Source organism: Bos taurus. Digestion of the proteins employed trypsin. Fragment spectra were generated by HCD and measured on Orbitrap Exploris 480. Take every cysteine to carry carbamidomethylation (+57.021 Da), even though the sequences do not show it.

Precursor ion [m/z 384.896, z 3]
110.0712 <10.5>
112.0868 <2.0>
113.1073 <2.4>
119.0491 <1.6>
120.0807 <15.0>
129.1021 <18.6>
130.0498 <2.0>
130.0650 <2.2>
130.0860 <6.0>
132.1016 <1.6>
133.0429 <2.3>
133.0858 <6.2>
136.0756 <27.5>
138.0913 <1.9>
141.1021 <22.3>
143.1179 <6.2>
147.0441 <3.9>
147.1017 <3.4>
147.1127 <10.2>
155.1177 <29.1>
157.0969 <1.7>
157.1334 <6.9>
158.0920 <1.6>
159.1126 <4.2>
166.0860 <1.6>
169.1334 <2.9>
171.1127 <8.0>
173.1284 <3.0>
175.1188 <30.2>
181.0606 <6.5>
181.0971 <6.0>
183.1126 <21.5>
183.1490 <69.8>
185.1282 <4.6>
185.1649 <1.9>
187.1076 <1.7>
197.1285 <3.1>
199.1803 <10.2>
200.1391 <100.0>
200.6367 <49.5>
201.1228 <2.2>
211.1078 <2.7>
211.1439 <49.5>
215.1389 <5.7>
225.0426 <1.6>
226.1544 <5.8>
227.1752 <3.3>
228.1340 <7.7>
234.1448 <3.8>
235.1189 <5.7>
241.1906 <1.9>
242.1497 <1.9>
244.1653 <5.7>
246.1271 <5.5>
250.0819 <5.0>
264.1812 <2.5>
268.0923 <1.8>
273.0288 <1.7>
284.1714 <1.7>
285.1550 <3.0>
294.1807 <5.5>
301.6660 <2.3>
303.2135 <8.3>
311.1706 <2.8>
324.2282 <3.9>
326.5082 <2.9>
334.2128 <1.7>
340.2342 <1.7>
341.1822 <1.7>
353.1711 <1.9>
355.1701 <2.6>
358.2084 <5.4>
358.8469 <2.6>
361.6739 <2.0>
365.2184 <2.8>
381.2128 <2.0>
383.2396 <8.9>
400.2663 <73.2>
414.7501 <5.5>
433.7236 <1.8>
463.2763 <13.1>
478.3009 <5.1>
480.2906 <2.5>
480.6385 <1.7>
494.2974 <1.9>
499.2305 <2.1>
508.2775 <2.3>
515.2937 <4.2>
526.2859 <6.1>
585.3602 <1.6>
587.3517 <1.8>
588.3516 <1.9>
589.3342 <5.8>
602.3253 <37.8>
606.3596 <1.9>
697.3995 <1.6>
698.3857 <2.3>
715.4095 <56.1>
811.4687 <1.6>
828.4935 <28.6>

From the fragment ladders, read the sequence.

Precursor neutral mass is 1151.666 Da (m/z 384.896, charge state 3+).

Take water plus a proton (19.018) as the start and read the y series from the C-terminus:
y1 175.1188: +156.1010 = R
y2 303.2135: +128.0947 = K
y3 400.2663: +97.0528 = P
y4 515.2937: +115.0274 = D
y5 602.3253: +87.0316 = S
y6 715.4095: +113.0842 = L/I
y7 828.4935: +113.0840 = L/I
The last y ion falls 324.18 short of MH+, which corresponds to unidentified residues

So far the sequence reads (324.18 Da)LLSDPKR, with masses in place of the unread parts. I and L are not distinguished.

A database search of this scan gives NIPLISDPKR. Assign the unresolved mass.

- NIP: calculated 324.180, observed 324.18
Peptide mass: 1151.666 Da (calculated).

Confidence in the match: very high, 99%
Annotation: 112.09 imm(R-NH3); 158.09 y1-NH3; 173.13 internal-IS-CO; 175.12 y1; 183.11 internal-IS-H2O; 183.15 internal-IP-CO; 199.18 internal-LI-CO; 200.14 a2; 200.64 y3 2+; 201.12 internal-IS; 211.11 b2-NH3; 211.14 internal-IP; 226.15 internal-PK; 227.18 internal-LI; 228.13 b2; 301.67 y5 2+; 303.21 y2; 324.23 internal-IPL; 341.18 internal-DPK; 358.21 y6 2+; 383.24 y3-NH3; 400.27 y3; 414.75 y7 2+; 463.28 y8 2+; 515.29 y4; 526.29 internal-PLISD; 602.33 y5; 697.40 y6-H2O; 698.39 y6-NH3; 715.41 y6; 811.47 y7-NH3; 828.49 y7